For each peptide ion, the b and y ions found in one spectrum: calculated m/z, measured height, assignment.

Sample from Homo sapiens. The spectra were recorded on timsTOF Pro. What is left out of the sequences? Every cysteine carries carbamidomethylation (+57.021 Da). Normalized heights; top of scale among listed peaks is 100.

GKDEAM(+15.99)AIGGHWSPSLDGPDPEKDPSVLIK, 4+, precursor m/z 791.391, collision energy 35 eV
{260.197, 28} = y(2)
{301.151, 40} = b(3)
{373.281, 48} = y(3)
{430.193, 70} = b(4)
{450.282, 79} = y(8)++
{473.719, 49} = b(10)++
{501.230, 70} = b(5)
{514.803, 100} = y(9)++
{542.248, 80} = b(11)++
{559.381, 35} = y(5)
{563.329, 46} = y(10)++
{635.288, 54} = b(12)++
{648.266, 25} = b(6)
{656.434, 54} = y(6)
{669.369, 42} = y(12)++
{678.804, 53} = b(13)++
{697.880, 87} = y(13)++
{719.303, 29} = b(7)
{771.461, 70} = y(7)
{811.935, 39} = y(15)++
{832.387, 39} = b(8)
{884.902, 66} = b(17)++
{889.408, 19} = b(9)
{899.556, 46} = y(8)
{903.978, 53} = y(17)++
{946.430, 28} = b(10)
{947.494, 81} = y(18)++
{1019.452, 51} = b(20)++
{1028.599, 39} = y(9)
{1040.533, 58} = y(19)++
{1125.651, 10} = y(10)
{1166.084, 20} = y(22)++
{1254.061, 41} = b(24)++
{1346.103, 24} = b(26)++
{1356.600, 9} = b(13)
{1395.637, 19} = b(27)++

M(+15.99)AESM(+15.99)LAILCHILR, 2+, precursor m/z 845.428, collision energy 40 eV
{219.080, 65} = b(2)
{288.203, 71} = y(2)
{348.122, 51} = b(3)
{435.154, 31} = b(4)
{538.346, 71} = y(4)
{695.274, 19} = b(6)
{698.377, 35} = y(5)
{811.461, 14} = y(6)
{879.395, 15} = b(8)
{924.545, 100} = y(7)
{992.479, 65} = b(9)
{995.582, 53} = y(8)

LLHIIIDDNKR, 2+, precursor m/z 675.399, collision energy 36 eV
{303.214, 51} = y(2)
{364.234, 45} = b(3)
{417.257, 41} = y(3)
{477.318, 42} = b(4)
{532.284, 100} = y(4)
{590.402, 9} = b(5)
{647.311, 50} = y(5)
{703.487, 38} = b(6)
{760.395, 10} = y(6)
{873.479, 91} = y(7)
{986.563, 34} = y(8)
{1123.622, 18} = y(9)

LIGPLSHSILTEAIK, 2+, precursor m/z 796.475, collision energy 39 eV
{227.175, 100} = b(2)
{260.197, 12} = y(2)
{284.197, 59} = b(3)
{331.234, 59} = y(3)
{381.250, 52} = b(4)
{460.277, 28} = y(4)
{494.334, 57} = b(5)
{561.324, 41} = y(5)
{581.366, 23} = b(6)
{674.408, 48} = y(6)
{718.425, 41} = b(7)
{787.492, 23} = y(7)
{805.457, 44} = b(8)
{874.524, 41} = y(8)
{918.541, 22} = b(9)
{1011.583, 56} = y(9)
{1031.625, 57} = b(10)
{1098.615, 67} = y(10)
{1132.672, 62} = b(11)
{1261.715, 55} = b(12)
{1308.752, 52} = y(12)
{1332.752, 34} = b(13)
{1365.774, 45} = y(13)
{1445.836, 19} = b(14)

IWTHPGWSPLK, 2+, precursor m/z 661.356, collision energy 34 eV
{300.171, 22} = b(2)
{357.250, 40} = y(3)
{401.218, 25} = b(3)
{444.282, 19} = y(4)
{538.277, 22} = b(4)
{630.361, 8} = y(5)
{635.330, 4} = b(5)
{687.382, 14} = y(6)
{692.352, 9} = b(6)
{784.435, 100} = y(7)
{878.431, 15} = b(7)
{921.494, 24} = y(8)
{965.463, 15} = b(8)
{1022.542, 17} = y(9)
{1062.516, 12} = b(9)
{1175.600, 4} = b(10)
{1208.621, 11} = y(10)

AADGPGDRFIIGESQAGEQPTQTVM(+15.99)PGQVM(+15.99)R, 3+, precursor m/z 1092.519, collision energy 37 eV
{688.837, 77} = y(12)++
{703.356, 68} = y(6)
{850.391, 59} = y(7)
{886.416, 73} = b(18)++
{887.401, 57} = b(9)
{950.445, 68} = b(19)++
{1000.485, 41} = b(10)
{1049.495, 72} = b(21)++
{1050.507, 100} = y(9)
{1113.525, 26} = b(22)++
{1178.566, 39} = y(10)
{1213.583, 50} = b(24)++
{1287.100, 57} = b(25)++
{1428.167, 42} = b(28)++

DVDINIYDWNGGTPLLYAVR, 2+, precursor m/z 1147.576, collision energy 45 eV
{330.130, 46} = b(3)
{345.224, 33} = y(3)
{443.214, 63} = b(4)
{508.288, 100} = y(4)
{557.257, 62} = b(5)
{621.372, 40} = y(5)
{670.341, 53} = b(6)
{831.509, 22} = y(7)
{833.404, 46} = b(7)
{932.556, 22} = y(8)
{948.431, 9} = b(8)
{989.578, 38} = y(9)
{1046.599, 9} = y(10)
{1134.510, 9} = b(9)
{1160.642, 55} = y(11)
{1248.553, 9} = b(10)
{1461.749, 9} = y(13)
{1463.644, 23} = b(13)

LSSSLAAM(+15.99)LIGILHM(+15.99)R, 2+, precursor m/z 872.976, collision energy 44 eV
{322.154, 96} = y(2)
{375.187, 100} = b(4)
{459.213, 80} = y(3)
{488.271, 55} = b(5)
{559.309, 54} = b(6)
{572.297, 100} = y(4)
{630.346, 71} = b(7)
{685.381, 75} = y(5)
{742.403, 75} = y(6)
{777.381, 45} = b(8)
{855.487, 56} = y(7)
{890.465, 40} = b(9)
{968.571, 28} = y(8)
{1115.606, 33} = y(9)
{1173.655, 59} = b(12)
{1186.644, 48} = y(10)
{1257.681, 100} = y(11)
{1544.829, 36} = y(14)

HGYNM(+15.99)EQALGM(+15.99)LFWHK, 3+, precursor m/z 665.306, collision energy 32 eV
{195.088, 86} = b(2)
{284.172, 51} = y(2)
{358.151, 16} = b(3)
{374.640, 67} = b(6)++
{438.669, 78} = b(7)++
{439.223, 47} = y(6)++
{467.734, 54} = y(7)++
{470.251, 72} = y(3)
{472.194, 45} = b(4)
{474.187, 59} = b(8)++
{524.276, 37} = y(8)++
{530.729, 21} = b(9)++
{559.240, 71} = b(10)++
{617.319, 79} = y(4)
{619.229, 60} = b(5)
{632.758, 27} = b(11)++
{730.404, 71} = y(5)
{748.272, 100} = b(6)
{876.331, 51} = b(7)
{877.439, 19} = y(6)
{934.460, 35} = y(7)
{947.368, 50} = b(8)
{1047.544, 33} = y(8)
{1060.452, 19} = b(9)
{1117.473, 24} = b(10)
{1118.582, 42} = y(9)
{1246.640, 27} = y(10)
{1264.509, 21} = b(11)

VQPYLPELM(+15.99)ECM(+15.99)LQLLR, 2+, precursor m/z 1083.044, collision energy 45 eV
{228.134, 81} = b(2)
{288.203, 35} = y(2)
{325.187, 71} = b(3)
{401.287, 40} = y(3)
{488.250, 88} = b(4)
{529.346, 65} = y(4)
{601.334, 100} = b(5)
{642.430, 27} = y(5)
{698.387, 12} = b(6)
{940.514, 37} = b(8)
{949.496, 11} = y(7)
{1078.538, 26} = y(8)
{1087.549, 27} = b(9)
{1225.574, 47} = y(9)
{1564.753, 27} = y(12)

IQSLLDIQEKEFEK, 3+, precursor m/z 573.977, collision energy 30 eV
{242.150, 66} = b(2)
{276.155, 48} = y(2)
{329.182, 24} = b(3)
{423.224, 100} = y(3)
{442.266, 12} = b(4)
{469.235, 54} = y(7)++
{525.777, 42} = y(8)++
{552.266, 52} = y(4)
{583.290, 53} = y(9)++
{639.832, 69} = y(10)++
{670.377, 66} = b(6)
{680.361, 68} = y(5)
{696.374, 56} = y(11)++
{739.891, 81} = y(12)++
{787.409, 75} = b(13)++
{803.920, 42} = y(13)++
{809.404, 69} = y(6)
{937.463, 23} = y(7)
{1050.547, 41} = y(8)
{1165.573, 11} = y(9)
{1278.658, 18} = y(10)

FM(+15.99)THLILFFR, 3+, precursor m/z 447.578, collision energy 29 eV
{295.111, 16} = b(2)
{322.187, 36} = y(2)
{396.159, 51} = b(3)
{469.256, 100} = y(3)
{473.287, 45} = y(7)++
{533.218, 36} = b(4)
{582.340, 94} = y(4)
{646.302, 59} = b(5)
{695.424, 90} = y(5)
{808.508, 77} = y(6)
{945.567, 29} = y(7)

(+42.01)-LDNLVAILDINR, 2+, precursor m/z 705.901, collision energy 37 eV
{271.129, 46} = b(2)
{289.162, 35} = y(2)
{385.172, 70} = b(3)
{402.246, 26} = y(3)
{498.256, 100} = b(4)
{517.273, 24} = y(4)
{597.324, 23} = b(5)
{630.357, 48} = y(5)
{668.361, 14} = b(6)
{743.441, 35} = y(6)
{781.445, 6} = b(7)
{814.478, 60} = y(7)
{913.547, 19} = y(8)
{1026.631, 5} = y(9)
{1140.674, 5} = y(10)
{1255.700, 11} = y(11)